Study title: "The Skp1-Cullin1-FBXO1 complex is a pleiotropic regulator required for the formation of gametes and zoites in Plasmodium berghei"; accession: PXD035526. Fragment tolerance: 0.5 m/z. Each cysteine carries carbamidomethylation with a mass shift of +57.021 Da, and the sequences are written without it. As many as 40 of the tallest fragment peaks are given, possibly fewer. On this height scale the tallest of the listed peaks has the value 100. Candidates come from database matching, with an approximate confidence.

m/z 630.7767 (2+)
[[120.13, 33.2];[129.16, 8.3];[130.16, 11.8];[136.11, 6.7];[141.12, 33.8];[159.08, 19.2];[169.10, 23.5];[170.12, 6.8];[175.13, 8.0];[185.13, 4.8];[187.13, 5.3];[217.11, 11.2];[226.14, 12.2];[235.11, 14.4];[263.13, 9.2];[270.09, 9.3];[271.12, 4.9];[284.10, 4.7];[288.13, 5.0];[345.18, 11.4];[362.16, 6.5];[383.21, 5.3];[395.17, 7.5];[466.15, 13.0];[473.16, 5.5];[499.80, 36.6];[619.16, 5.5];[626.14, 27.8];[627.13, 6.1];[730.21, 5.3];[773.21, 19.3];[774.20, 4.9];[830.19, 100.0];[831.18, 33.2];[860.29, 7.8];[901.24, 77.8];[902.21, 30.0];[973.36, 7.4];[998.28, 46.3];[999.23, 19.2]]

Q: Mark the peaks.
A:
136.11,immonium Y
175.13,y1
235.11,a2
263.13,b2
395.17,y3
466.15,y4
499.80,y9++
626.14,y5
627.13,y5 isotope
773.21,y6
774.20,y6 isotope
830.19,y7
831.18,y7 isotope
901.24,y8
902.21,y8 isotope
998.28,y9
999.23,y9 isotope

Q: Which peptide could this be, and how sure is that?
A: FDPAGFCAGYR, 0.99

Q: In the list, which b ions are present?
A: b2.

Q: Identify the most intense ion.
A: That's y7 at m/z 830.19, in other words the last 7 residues (GFCAGYR), charge 1+.